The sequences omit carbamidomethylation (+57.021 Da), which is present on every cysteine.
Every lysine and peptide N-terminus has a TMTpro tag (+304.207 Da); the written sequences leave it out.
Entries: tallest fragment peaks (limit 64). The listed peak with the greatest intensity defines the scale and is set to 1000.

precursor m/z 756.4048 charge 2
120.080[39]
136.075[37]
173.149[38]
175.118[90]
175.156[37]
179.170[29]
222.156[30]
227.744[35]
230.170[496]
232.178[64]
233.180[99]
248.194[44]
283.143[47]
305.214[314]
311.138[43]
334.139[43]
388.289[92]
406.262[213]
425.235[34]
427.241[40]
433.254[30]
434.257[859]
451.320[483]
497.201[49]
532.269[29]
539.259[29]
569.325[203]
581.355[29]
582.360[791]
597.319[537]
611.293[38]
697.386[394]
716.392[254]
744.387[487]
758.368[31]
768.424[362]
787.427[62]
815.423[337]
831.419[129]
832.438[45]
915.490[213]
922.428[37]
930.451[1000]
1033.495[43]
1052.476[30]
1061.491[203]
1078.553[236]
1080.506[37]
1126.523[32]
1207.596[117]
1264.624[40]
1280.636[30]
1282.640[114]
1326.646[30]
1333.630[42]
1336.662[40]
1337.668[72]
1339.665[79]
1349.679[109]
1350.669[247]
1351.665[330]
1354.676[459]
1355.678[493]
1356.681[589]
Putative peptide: EYFADMK
Certainty: 0.99
Modified residues: only the fixed ones
Molecular formula: C57[13C]14H108N10[15N]4O19S
Monoisotopic mass: 1510.7987 Da
Precursor mass error: -2.4 ppm
Matched intensity: 62%
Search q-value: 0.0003
Neutral mass: 1510.795 Da
Stretches of unproven order: none
Fragment annotation:
| m/z | ion |
|---|---|
| 451.320 | y1+ |
| 582.360 | y2+ |
| 697.386 | y3+ |
| 768.424 | y4+ |
| 915.490 | y5+ |
| 1078.553 | y6+ |
| 434.257 | b1+ |
| 597.319 | b2+ |
| 744.387 | b3+ |
| 815.423 | b4+ |
| 930.451 | b5+ |
| 1061.491 | b6+ |
| 406.262 | a1+ |
| 569.325 | a2+ |
| 716.392 | a3+ |
| 787.427 | a4+ |
| 1033.495 | a6+ |
| 283.143 | int. YF-CO |
| 311.138 | int. YF |
| 334.139 | int. FAD |
| 497.201 | int. YFAD |
| 120.080 | immonium F |
| 136.075 | immonium Y |
| 305.214 | cleaved tag |

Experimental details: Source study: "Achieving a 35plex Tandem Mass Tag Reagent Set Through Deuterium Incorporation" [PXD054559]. Sample origin: Homo sapiens. Cleavage enzyme: trypsin. Ion dissociation was performed by HCD.